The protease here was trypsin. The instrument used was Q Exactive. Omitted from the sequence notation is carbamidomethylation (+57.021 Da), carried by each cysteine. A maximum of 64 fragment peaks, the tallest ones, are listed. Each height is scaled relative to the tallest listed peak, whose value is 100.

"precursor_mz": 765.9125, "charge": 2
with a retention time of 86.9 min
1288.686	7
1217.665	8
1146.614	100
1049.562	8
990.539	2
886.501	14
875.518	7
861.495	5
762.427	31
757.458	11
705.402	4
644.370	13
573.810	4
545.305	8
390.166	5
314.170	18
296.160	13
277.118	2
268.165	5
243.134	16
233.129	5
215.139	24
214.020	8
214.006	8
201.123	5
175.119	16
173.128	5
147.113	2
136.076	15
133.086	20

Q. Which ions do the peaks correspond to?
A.
ion	m/z
y1	175.119
y5	545.305
y6	644.370
y7	757.458
y8	886.501
y9	1049.562
y10	1146.614
y10(2+)	573.810
y12	1288.686
b2	243.134
b3	314.170
b3-H2O	296.160
a2	215.139
int(PYE)	390.166
Y immonium	136.076

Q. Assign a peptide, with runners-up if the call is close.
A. ELAAPYELVAEVAR
Certainty: 99%
Next best: none